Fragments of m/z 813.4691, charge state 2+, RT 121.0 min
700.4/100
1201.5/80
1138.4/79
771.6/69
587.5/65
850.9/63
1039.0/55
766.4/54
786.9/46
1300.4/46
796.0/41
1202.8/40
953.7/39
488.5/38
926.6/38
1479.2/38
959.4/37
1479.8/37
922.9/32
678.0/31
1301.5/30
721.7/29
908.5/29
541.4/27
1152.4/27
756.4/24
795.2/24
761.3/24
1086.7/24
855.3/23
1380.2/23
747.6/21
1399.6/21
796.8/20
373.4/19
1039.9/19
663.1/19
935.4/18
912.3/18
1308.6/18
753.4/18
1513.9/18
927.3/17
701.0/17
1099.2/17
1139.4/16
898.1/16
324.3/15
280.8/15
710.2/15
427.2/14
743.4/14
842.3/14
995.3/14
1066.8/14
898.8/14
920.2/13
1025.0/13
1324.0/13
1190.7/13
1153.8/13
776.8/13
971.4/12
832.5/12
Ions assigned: {"373.4": "y3 +LIK", "488.5": "y4 +D", "587.5": "y5 +V", "700.4": "y6 +I", "771.6": "y7 +A", "842.3": "y8 +A", "971.4": "y9 +E", "1086.7": "y10 +D", "1201.5": "y11 +D", "1300.4": "y12 +V", "1399.6": "y13 +V", "855.3": "b8", "926.6": "b9 +A", "1138.4": "b11 +IV", "1479.8": "b14 +DLI", "753.4": "y7-H2O", "766.4": "b7-H2O", "908.5": "b9-H2O", "1139.4": "b11 iso1", "1301.5": "y12 iso1"}
Plausible peptides:
* ILVVDDEAAIVDLIK 0.99
Mods: none | Elemental formula: C74H128N16O24 | Calculated mass: 1624.9287 Da | Explained intensity: 44% | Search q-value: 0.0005 | Organism: Eubacterium maltosivorans

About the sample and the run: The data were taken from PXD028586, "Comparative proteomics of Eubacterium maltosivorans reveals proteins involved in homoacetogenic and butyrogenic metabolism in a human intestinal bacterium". The sample analysed here came from Eubacterium maltosivorans. Cells harvested at late exponential phase; in-stage-tip preparation with DTT reduction, acrylamide alkylation, on-tip trypsin digestion on C18 membranes; nanoLC-MS/MS on an LTQ-Orbitrap XL. Sample conditions: material: cells; time: late exponential phase. Proteolysis was carried out with trypsin. These are CID spectra. Fragment m/z values are accurate only to about 0.5.